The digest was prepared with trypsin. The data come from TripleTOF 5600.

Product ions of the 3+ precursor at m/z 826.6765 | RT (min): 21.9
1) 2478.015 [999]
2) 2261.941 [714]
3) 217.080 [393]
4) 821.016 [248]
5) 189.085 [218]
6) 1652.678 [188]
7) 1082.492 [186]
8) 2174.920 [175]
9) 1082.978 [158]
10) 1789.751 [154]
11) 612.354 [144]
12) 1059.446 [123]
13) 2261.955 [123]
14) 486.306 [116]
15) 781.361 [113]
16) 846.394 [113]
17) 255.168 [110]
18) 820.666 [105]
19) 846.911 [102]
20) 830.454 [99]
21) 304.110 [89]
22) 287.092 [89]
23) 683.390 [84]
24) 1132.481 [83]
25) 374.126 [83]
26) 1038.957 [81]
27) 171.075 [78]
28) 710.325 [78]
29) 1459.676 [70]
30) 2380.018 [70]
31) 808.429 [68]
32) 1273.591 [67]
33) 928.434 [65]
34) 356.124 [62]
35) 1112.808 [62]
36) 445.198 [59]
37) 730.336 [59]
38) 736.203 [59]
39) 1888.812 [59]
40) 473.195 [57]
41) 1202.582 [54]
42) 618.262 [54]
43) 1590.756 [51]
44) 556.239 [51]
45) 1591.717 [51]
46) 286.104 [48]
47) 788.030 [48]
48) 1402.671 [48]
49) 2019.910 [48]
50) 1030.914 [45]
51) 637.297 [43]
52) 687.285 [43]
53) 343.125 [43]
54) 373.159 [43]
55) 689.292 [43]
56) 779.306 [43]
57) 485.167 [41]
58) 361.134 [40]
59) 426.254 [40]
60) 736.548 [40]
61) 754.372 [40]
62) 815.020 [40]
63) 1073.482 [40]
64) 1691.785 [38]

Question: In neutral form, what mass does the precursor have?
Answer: 2477.008 Da, the result of (m/z minus 1.00728) times 3.

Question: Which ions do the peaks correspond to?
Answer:
y4	486.306
y6 +GS(ph)	710.325
y7 +A	781.361
y8 +F	928.434
y16	1789.751
y17 +V	1888.812
y20++ +GGD	1059.446
y21 +G	2174.920
y22 +S	2261.941
b2 +SE	217.080
b3 +S	304.110
b4 +G	361.134
y6-H3PO4	612.354
y7-H3PO4	683.390
y8-H3PO4	830.454
y11-H3PO4	1202.582
y13-H3PO4	1402.671
y14-H3PO4	1459.676
y14-H3PO4++	730.336
y16-H3PO4	1691.785
y16-H3PO4++	846.394
y20-H3PO4	2019.910
y21-H3PO4++	1038.957
y22-H3PO4++	1082.492
b3-H2O	286.104
b4-H2O	343.125
a2	189.085
precursor-H2O+++	820.666
precursor-NH3+++	821.016
precursor	2478.015

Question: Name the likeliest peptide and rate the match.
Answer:
1. SESGGGDVTMGEAENEFAGS(ph)PNKK, probability 0.99

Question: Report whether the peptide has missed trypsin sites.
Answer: The sequence shows 1: after K23.

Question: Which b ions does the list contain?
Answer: b2, b3 and b4.